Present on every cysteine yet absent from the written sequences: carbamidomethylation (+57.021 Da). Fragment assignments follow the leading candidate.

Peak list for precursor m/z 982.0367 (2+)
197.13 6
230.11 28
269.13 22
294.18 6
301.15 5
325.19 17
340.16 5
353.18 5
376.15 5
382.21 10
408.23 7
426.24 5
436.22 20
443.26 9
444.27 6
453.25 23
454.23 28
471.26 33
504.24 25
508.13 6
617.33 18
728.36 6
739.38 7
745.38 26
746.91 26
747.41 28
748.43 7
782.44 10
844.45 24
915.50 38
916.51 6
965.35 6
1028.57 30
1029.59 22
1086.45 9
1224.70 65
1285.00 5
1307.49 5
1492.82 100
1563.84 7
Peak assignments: y4 (504.24) | y5 (617.33) | y6 (745.38) | y7 (844.45) | y8 (915.50) | y9 (1028.57) | y11 (1224.70) | y14 (1492.82) | y14++ (746.91) | y15 (1563.84) | y15++ (782.44) | b5 (471.26) | b8 (739.38) | y6-NH3 (728.36) | b4-H2O (382.21) | b5-H2O (453.25) | b5-NH3 (454.23) | a5 (443.26) | PV internal (197.13) | TQ internal (230.11) | PGN internal (269.13) | APGN internal (340.16) | y14++ M+1 (747.41)
Candidates, best first: {"GLTQAPGNPVLAVQINQDK": "99%"}
Modifications: none
Protein: Splicing factor U2AF 65 kDa subunit (U2AF2, P26368)
Protein positions: 177-195
Taxon: Homo sapiens
Observed mass: 1962.059 Da
Stretches of unproven order: G1-Q4, P6-N8, P9-V10, N16-K19

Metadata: Derived from Homo sapiens. MS2 fragmentation method: HCD.